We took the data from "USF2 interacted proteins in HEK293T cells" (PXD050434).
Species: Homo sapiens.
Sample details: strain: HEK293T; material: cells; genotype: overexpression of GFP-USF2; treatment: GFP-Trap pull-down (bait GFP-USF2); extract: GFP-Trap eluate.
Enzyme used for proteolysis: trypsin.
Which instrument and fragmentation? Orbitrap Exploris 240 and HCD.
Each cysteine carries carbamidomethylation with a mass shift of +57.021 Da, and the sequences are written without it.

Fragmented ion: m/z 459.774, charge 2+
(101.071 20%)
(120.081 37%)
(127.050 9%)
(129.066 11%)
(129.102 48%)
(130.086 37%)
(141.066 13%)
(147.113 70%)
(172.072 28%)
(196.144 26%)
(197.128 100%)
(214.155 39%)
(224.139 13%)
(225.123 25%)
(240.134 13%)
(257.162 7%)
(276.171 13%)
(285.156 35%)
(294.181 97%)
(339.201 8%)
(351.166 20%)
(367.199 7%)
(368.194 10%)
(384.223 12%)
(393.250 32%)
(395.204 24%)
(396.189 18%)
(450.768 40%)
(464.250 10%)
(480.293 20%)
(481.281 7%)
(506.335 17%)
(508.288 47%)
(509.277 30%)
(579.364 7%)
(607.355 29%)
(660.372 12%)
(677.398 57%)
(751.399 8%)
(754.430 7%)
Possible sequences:
* QLGNIVFK | 99%
Modifications: none | Intensity explained: 75% | Bonds covered: 5 of 7 | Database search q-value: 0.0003 | Precursor neutral mass: 917.533 Da | Stretches of unproven order: Q1-L2, G3-N4
Explained peaks: 147.113 y(1); 294.181 y(2); 393.250 y(3); 506.335 y(4); 677.398 y(6); 339.201 y(6)²⁺; 129.102 y(1)-H2O; 130.086 y(1)-NH3; 276.171 y(2)-H2O; 660.372 y(6)-NH3; 224.139 b(2)-H2O; 225.123 b(2)-NH3; 395.204 b(4)-H2O; 396.189 b(4)-NH3; 508.288 b(5)-H2O; 509.277 b(5)-NH3; 607.355 b(6)-H2O; 754.430 b(7)-H2O; 101.071 a(1); 214.155 a(2); 450.768 parent-H2O²⁺; 172.072 GN internal; 285.156 LGN internal; 384.223 GNIV internal; 120.081 imm(F)